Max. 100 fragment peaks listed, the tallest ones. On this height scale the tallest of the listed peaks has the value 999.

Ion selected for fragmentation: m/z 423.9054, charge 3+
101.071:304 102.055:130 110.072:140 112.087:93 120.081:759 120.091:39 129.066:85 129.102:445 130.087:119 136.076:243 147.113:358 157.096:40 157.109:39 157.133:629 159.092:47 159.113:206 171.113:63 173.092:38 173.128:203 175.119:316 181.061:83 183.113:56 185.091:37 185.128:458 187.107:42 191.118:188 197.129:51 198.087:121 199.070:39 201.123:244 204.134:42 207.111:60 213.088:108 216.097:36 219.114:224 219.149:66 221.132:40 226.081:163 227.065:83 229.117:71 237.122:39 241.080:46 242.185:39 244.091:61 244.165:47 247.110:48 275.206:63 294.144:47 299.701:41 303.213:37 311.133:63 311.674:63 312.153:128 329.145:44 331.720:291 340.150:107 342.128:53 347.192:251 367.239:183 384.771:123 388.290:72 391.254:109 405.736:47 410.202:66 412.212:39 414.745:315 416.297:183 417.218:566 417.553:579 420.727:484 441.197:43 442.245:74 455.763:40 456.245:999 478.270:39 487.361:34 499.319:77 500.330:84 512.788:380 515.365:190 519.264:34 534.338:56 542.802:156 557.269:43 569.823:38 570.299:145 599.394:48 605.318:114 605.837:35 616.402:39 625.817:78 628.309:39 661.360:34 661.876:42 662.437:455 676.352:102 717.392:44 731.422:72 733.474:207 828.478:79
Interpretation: QEAIPDEVIKK
Est. probability: 0.90
Precursor error: -2.6 ppm; Share of listed intensity explained: 16%
Ion assignments:
- y_1, 147.113
- y_2, 275.206
- y_3, 388.290
- y_4, 487.361
- y_5, 616.402
- y_6, 731.422
- y_7, 828.478
- y_7 2+, 414.745
- b_3, 329.145
- y_1-H2O, 129.102
- y_1-NH3, 130.087
- y_5-H2O 2+, 299.701
- y_7-H2O 2+, 405.736
- b_2-NH3, 241.080
- b_3-H2O, 311.133
- a_1, 101.071
- Imm-E, 102.055

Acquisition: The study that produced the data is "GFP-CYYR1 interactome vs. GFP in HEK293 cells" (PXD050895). The biological material was derived from Homo sapiens. Experimental condition: strain: HEK293; material: cell lysate; extract: GFP-Trap affinity pull-down. The proteins underwent trypsin digestion. Note that the data were acquired on Q Exactive HF-X with HCD fragmentation.